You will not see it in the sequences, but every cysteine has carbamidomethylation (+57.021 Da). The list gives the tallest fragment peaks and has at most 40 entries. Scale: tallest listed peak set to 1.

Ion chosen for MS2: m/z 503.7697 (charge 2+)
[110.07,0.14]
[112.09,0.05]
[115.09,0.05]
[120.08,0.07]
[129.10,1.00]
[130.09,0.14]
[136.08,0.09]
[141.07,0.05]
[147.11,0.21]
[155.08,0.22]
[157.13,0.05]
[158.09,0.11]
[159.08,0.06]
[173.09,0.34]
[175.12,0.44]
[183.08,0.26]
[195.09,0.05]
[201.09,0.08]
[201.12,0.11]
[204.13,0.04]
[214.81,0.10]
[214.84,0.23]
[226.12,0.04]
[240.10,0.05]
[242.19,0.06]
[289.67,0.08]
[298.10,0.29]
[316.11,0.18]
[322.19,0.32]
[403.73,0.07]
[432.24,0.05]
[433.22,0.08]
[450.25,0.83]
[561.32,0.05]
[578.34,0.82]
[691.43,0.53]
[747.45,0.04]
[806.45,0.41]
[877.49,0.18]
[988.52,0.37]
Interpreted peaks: 175.12 -> y1; 322.19 -> y2; 450.25 -> y3; 578.34 -> y4; 289.67 -> y4^2+; 691.43 -> y5; 806.45 -> y6; 403.73 -> y6^2+; 877.49 -> y7; 201.09 -> b2; 316.11 -> b3; 158.09 -> y1-NH3; 432.24 -> y3-H2O; 433.22 -> y3-NH3; 561.32 -> y4-NH3; 183.08 -> b2-H2O; 298.10 -> b3-H2O; 173.09 -> a2; 242.19 -> LK internal; 112.09 -> imm R-NH3; 120.08 -> imm F
Interpretation: EADLKQFR, 0.99
Formula: C44H71N13O14; Calculated mass: 1005.5243 Da; From protein: transketolase (LOC100837200, I1H1V5); Protein's organism: Brachypodium distachyon

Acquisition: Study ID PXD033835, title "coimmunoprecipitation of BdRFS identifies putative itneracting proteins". The material is from Brachypodium distachyon. The sample: material: leaf; health: healthy; extract: co-immunoprecipitation eluate, in-gel trypsin digest. Proteins were proteolysed with trypsin. The measurements were made on Q Exactive HF. Fragment peaks have been charge-reduced to 1+ wherever their charge could be determined.